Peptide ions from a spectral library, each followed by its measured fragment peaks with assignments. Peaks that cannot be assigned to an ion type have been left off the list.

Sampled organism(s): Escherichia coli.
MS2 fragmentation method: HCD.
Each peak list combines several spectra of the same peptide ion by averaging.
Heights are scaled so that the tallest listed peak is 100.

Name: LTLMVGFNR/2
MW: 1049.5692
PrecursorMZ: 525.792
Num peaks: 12
74.061 5 immonium T
86.097 100 immonium L/I
120.081 83 immonium F
175.119 12 y1
187.144 20 a2
197.128 32 b2-H2O
215.139 16 b2
310.212 14 b3-H2O
493.251 22 y4
592.319 25 y5
723.359 20 y6
836.445 10 y7
Confidence in the match: very strong, 99%

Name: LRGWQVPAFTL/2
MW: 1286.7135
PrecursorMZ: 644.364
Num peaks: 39
101.071 4 immonium Q
120.081 78 immonium F
132.102 18 y1
141.102 17 int. PA-CO
159.092 3 immonium W
169.097 53 int. PA
197.128 3 int. VP
215.139 15 y2-H2O
221.128 18 int. FT-CO
231.113 3 int. FT-H2O
233.149 76 y2
249.123 34 int. FT
253.166 6 b2-NH3
270.193 5 b2
316.166 33 int. PAF
321.179 6 b5 2+
362.207 21 y3-H2O
370.713 7 b6 2+
380.218 7 y3
417.213 21 int. PAFT
419.240 10 b7 2+
433.245 4 y4-H2O
454.759 5 b8 2+
513.293 5 b4
530.297 16 y5-H2O
548.308 26 y5
613.357 7 a5
641.352 33 b5
712.425 95 a6
723.394 4 b6-NH3
740.420 100 b6
880.513 30 a8
908.509 73 b8
1027.584 48 a9
1055.578 46 b9
1128.635 4 a10
1138.609 6 b10-H2O
1139.627 4 b10-H2O isotope
1156.624 5 b10
Confidence in the match: very strong, 99%